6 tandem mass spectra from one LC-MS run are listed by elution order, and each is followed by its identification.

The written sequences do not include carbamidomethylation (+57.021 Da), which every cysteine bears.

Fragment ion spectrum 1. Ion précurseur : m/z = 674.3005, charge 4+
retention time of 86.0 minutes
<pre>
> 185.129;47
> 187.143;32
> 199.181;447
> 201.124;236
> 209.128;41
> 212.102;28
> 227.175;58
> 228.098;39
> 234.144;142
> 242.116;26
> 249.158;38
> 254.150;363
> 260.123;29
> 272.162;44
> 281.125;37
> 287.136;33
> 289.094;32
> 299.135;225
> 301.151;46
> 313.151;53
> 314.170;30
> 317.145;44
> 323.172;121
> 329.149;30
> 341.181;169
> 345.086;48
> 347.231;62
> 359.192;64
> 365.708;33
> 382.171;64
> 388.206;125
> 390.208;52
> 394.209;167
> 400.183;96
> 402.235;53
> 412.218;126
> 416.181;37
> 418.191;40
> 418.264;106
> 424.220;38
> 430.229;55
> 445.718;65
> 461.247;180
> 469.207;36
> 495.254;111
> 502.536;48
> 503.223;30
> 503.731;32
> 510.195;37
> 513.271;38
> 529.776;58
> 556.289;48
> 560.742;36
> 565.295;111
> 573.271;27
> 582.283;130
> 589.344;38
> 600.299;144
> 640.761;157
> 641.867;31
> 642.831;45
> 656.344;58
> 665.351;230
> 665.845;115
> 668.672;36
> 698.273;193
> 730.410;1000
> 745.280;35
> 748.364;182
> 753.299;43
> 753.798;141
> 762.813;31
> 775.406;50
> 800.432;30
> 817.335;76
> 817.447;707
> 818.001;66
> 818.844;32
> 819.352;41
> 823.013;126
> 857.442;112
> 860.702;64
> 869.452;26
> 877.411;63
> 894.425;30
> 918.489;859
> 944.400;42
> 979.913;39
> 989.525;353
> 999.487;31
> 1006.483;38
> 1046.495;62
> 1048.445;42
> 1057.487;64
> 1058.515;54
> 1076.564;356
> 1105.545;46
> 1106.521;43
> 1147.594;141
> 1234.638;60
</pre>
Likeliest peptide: IINEEHGTYIQDCDDDGEKAAGSR isolated at M+1, very strong
Molecular formula: C109H169N33O45S
Calculated mass: 2692.1671 Da
Observed mass: 2693.173 Da (M+1 peak)
Peaks accounted for:
199.181	a2
698.273	y13²⁺
461.247	y5
640.761	y12²⁺
753.798	y14-NH3²⁺
582.283	b5-NH3
823.013	y22³⁺
388.206	y8²⁺
445.718	y9²⁺
1057.487	b9
860.702	y23³⁺
877.411	b8-NH3
227.175	b2
390.208	y4
775.406	y8
753.299	y14-H2O²⁺
819.352	y15²⁺ 13C
589.344	y6
560.742	y11²⁺
818.844	y15²⁺
894.425	b8

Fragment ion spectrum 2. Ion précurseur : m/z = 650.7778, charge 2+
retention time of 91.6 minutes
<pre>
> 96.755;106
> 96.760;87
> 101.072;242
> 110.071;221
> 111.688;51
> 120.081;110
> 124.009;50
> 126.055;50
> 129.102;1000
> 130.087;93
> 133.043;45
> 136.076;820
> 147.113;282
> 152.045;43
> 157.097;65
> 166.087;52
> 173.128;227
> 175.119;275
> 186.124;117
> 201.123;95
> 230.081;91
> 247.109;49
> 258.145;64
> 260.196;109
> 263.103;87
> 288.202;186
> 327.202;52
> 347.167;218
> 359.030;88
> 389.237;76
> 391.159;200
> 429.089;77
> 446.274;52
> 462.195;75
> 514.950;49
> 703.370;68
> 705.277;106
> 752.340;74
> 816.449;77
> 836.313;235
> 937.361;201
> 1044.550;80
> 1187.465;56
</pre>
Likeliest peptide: ISYTMNEN[Deamidated]GDR, very strong
Molecular formula: C52H81N15O22S
Calculated mass: 1299.5401 Da
Precursor error: +0.7 ppm
Observed mass: 1299.541 Da
Peaks accounted for:
136.076	imm. Y
175.119	y1
836.313	y7
173.128	a2
347.167	y3
937.361	y8
705.277	y6
201.123	b2
462.195	y4
1187.465	y10

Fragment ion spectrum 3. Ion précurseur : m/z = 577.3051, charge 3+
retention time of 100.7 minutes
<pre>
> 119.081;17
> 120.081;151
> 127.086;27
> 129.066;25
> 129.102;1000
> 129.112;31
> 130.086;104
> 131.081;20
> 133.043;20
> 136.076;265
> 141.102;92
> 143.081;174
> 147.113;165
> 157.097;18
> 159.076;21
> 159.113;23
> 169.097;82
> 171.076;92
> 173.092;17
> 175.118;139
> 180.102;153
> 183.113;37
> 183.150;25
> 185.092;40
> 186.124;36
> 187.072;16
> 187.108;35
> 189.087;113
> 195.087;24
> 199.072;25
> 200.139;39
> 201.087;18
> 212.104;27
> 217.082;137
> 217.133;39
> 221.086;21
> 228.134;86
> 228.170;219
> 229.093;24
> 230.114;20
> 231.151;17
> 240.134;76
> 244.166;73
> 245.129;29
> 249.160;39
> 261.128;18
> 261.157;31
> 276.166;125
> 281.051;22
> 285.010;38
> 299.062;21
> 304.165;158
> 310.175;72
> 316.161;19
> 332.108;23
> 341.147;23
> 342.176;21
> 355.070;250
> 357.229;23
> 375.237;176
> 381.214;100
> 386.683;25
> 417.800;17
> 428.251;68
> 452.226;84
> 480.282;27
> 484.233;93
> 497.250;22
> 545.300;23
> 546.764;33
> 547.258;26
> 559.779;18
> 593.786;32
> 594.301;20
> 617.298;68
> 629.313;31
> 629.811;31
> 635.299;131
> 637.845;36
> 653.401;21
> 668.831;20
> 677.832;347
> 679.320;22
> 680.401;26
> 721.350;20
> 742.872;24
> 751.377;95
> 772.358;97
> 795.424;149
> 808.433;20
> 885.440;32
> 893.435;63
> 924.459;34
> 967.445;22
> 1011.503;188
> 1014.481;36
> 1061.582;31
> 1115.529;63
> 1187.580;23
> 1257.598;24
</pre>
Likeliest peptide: VKFPAATELHTEETR isolated at M+1, very strong
Molecular formula: C76H121N21O25
Calculated mass: 1727.8842 Da
Observed mass: 1728.893 Da (M+1 peak)
Peaks accounted for:
677.832	y12²⁺
228.170	b2
375.237	b3
120.081	imm. F
175.118	y1
635.299	y5
276.166	y2
772.358	y6
228.134	b4-NH3²⁺
452.226	y12³⁺
240.134	int. PAA
1115.529	y9
1014.481	y8
885.440	y7
593.786	y10²⁺
129.112	imm. R
386.683	y6²⁺
1257.598	y11
357.229	b3-H2O
668.831	y12-H2O²⁺

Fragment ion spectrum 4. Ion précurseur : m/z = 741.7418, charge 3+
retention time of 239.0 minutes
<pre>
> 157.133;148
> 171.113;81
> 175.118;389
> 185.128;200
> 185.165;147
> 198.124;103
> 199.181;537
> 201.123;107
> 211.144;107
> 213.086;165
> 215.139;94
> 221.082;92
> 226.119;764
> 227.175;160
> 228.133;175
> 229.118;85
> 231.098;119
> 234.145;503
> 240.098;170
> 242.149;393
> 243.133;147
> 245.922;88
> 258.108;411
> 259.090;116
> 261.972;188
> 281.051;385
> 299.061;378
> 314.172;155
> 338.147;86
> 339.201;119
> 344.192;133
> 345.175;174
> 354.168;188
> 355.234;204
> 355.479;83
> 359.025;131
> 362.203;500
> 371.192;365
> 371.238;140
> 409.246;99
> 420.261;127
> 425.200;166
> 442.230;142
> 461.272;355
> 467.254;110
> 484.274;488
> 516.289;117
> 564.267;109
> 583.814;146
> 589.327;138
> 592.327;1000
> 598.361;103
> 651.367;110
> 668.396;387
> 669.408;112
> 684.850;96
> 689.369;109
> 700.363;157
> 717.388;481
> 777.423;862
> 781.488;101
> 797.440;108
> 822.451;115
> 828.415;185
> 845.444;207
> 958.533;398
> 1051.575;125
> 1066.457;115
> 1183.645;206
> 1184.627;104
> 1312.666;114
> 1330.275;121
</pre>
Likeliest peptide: LIQELAIEEPQLQQQVQSK isolated at M+1, very strong
Molecular formula: C97H164N26O33
Calculated mass: 2221.1954 Da
Observed mass: 2222.204 Da (M+1 peak)
Peaks accounted for:
592.327	y10²⁺
226.119	int. PQ
199.181	a2
234.145	y2
362.203	y3
484.274	b4
717.388	y6
258.108	int. QE
958.533	y8
242.149	int. IQ
668.396	b6
371.192	int. IQE
461.272	y4
845.444	y7
1183.645	y10
355.234	b3
185.128	int. LA
828.415	y7-NH3
228.133	int. QV
345.175	y3-NH3
240.098	int. QE-H2O
227.175	b2
700.363	y6-NH3
314.172	int. ELA
157.133	int. LA-CO
243.133	int. EL
583.814	y10-NH3²⁺
442.230	int. QELA
589.327	y5
344.192	y3-H2O
231.098	int. EE-CO
339.201	int. PQL
259.090	int. EE
1312.666	y11
651.367	b6-NH3
467.254	b4-NH3
198.124	int. PQ-CO
781.488	b7
215.139	int. EL-CO

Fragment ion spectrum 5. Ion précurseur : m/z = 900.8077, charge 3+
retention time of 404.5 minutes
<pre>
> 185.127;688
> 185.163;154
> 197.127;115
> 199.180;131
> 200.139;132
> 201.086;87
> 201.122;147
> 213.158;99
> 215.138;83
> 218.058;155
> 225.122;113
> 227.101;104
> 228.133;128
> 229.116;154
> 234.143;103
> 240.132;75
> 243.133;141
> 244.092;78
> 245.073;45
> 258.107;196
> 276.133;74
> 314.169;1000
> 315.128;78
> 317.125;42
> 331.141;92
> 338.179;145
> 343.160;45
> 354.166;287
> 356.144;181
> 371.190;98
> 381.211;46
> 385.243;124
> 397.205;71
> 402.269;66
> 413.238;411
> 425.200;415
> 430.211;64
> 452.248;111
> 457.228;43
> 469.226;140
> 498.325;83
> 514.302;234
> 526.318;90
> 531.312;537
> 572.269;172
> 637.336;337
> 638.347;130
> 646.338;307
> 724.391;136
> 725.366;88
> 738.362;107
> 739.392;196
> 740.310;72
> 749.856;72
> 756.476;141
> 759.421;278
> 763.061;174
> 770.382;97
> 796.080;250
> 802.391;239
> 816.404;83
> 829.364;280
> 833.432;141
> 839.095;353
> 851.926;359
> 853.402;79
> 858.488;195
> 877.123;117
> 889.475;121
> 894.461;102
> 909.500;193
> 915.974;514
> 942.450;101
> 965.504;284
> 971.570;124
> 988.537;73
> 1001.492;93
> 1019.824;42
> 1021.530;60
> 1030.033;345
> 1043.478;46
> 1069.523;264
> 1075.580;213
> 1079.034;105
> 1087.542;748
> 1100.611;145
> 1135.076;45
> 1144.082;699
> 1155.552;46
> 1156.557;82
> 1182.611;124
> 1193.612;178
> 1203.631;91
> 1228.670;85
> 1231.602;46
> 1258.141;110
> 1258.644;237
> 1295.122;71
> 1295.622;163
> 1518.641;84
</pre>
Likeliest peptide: ALEVLDEVKVQSDMDRDALINVAR isolated at M+1, very strong
Molecular formula: C114H195N33O40S
Calculated mass: 2698.3960 Da
Observed mass: 2699.401 Da (M+1 peak)
Peaks accounted for:
314.169	b3
1087.542	y19²⁺
1144.082	y20²⁺
185.127	b2
915.974	y16²⁺
413.238	b4
851.926	y15²⁺
839.095	y22³⁺
1030.033	y18²⁺
637.336	y11²⁺
965.504	y17²⁺
796.080	y21³⁺
802.391	y14²⁺
1258.644	y22²⁺ 13C
514.302	y9²⁺
1193.612	y21²⁺
756.476	y7
385.243	a4
1258.141	y22²⁺
738.362	y13²⁺
1079.034	y19-NH3²⁺
894.461	precursor-H2O³⁺
770.382	b7
526.318	b5
498.325	a5
1135.076	y20-H2O²⁺
457.228	int. EVLD

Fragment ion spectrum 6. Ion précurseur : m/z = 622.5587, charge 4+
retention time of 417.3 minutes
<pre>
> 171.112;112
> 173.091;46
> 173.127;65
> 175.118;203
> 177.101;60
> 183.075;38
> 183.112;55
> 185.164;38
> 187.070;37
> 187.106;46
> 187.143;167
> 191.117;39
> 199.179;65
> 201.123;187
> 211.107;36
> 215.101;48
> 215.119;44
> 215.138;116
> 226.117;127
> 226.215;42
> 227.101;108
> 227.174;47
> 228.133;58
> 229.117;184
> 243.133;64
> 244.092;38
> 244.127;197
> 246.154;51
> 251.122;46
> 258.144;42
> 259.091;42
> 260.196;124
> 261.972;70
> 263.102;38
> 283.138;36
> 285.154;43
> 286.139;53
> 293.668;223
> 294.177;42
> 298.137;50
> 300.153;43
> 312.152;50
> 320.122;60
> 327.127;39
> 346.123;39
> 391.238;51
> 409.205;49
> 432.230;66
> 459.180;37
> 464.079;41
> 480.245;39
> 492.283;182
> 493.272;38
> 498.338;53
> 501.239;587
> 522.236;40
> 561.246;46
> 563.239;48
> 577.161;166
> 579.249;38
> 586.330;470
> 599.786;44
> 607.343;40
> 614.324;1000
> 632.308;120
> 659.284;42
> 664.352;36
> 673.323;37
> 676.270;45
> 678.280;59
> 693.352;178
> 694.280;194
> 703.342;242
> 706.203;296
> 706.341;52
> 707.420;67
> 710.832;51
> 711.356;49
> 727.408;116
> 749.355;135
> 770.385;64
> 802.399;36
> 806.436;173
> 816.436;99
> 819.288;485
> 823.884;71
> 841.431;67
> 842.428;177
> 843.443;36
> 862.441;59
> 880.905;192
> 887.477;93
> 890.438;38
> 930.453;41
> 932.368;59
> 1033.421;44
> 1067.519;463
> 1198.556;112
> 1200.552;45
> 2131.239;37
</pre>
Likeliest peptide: TRENILN[Deamidated]GFDKMPEAFMTMLK, very strong
Molecular formula: C109H175N27O33S3
Calculated mass: 2486.2008 Da
Precursor error: +2.0 ppm
Observed mass: 2486.206 Da
Peaks accounted for:
614.324	b5
501.239	b4
586.330	a5
1067.519	y9
880.905	y15²⁺
492.283	y4
842.428	b7
260.196	y2
727.408	b6
1198.556	y10
823.884	b14²⁺
841.431	y7
770.385	y6
320.122	int. N[Deamidated]GF
286.139	int. LN[Deamidated]G
710.832	b12²⁺
391.238	y3
298.137	int. PEA
251.122	b4²⁺
599.786	y10²⁺
522.236	int. FDKM

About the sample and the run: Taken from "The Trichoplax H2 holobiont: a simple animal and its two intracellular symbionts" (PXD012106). Origin (species): Trichoplax sp. H2. Metaproteomics of whole Trichoplax H2 animals hosting two intracellular bacterial symbionts. Pooled samples of 10 or 30 individuals were analysed to characterise symbiont physiology. No experimental contrast between conditions is designed. Sample details: material: whole animals. Digested with trypsin. Fragment spectra were generated by HCD and measured on Q Exactive.